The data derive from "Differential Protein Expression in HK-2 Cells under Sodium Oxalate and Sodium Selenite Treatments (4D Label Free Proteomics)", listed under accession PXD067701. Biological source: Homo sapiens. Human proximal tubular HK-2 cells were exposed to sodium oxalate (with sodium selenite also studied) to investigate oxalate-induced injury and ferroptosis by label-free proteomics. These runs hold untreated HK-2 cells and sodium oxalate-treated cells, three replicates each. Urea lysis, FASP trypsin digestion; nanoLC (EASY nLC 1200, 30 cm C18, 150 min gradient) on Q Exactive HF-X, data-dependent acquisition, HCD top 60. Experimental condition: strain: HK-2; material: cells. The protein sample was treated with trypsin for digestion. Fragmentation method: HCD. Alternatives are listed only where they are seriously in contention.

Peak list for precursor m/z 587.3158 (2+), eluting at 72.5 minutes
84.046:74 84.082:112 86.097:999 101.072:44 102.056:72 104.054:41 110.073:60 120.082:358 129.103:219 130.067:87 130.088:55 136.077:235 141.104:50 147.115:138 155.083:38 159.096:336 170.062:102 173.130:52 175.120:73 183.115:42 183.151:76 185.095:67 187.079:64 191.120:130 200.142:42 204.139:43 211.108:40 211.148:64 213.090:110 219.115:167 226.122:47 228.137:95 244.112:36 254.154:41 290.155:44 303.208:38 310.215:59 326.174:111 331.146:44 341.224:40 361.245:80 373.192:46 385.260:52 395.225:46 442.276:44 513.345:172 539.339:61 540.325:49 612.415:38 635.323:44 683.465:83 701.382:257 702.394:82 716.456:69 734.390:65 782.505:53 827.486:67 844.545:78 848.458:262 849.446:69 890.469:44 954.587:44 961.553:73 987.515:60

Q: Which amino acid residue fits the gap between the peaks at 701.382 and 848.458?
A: Peak-to-peak difference 147.076; matches phenylalanine (F), residue mass 147.068.

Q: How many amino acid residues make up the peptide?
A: Residues: 10.

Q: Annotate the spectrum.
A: 175.120: y1, 385.260: y3, 701.382: y6, 848.458: y7, 213.090: b2, 326.174: b3, 185.095: a2, 84.046: immonium Q-NH3, 86.097: immonium L/I, 101.072: immonium Q, 104.054: immonium M, 120.082: immonium F

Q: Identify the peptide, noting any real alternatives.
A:
- DPLFGMQPIR: very strong

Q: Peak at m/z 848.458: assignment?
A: m/z 848.458 is assigned as y7, that is, the last 7 residues (FGMQPIR), charge 1+.

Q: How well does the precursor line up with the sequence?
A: The theoretical m/z is 587.3079, which gives an error of +13.5 ppm.

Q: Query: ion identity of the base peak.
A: m/z 86.097 is labelled immonium L/I, which refers to the immonium ion of leucine or isoleucine.